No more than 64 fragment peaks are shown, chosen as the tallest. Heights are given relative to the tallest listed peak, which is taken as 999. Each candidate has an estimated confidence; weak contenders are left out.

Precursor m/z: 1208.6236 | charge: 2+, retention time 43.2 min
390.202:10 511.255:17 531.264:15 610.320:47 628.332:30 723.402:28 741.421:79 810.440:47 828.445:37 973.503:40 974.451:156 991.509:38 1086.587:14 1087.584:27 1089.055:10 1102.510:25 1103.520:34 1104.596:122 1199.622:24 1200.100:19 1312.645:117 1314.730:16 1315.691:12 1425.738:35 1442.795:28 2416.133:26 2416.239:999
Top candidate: IEQGTVLSYLPIQPGDTVDSQR (probable, 90%)
PTMs: none
Chemical formula: C105H170N28O37
Precursor error: +1.9 ppm
Matched intensity: 97%
Bonds covered: 8 of 21
Protein match: Outer membrane protein assembly factor BamA (bamA, A0A0H3C9L0)
Position in protein: 55-76
Organism: Caulobacter vibrioides
Peak labels:
y3	390.20
y9	974.45
y10	1102.51
y12	1312.65
y13	1425.74
b6	628.33
b7	741.42
b8	828.45
b9	991.51
b10	1104.60
b12	1314.73
b13	1442.80
b5-H2O	511.26
b6-H2O	610.32
b7-H2O	723.40
b8-H2O	810.44
b9-H2O	973.50
b10-H2O	1086.59
b10-NH3	1087.58
parent-H2O(2+)	1199.62
parent-NH3(2+)	1200.10
parent	2416.24
y10 iso1	1103.52

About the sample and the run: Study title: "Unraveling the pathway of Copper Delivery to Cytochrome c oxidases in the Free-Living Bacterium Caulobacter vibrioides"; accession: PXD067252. Species sampled: Caulobacter vibrioides NA1000. Sample conditions: strain: NA1000; material: whole cells. Digestion protease: trypsin. Instrument | timsTOF Pro.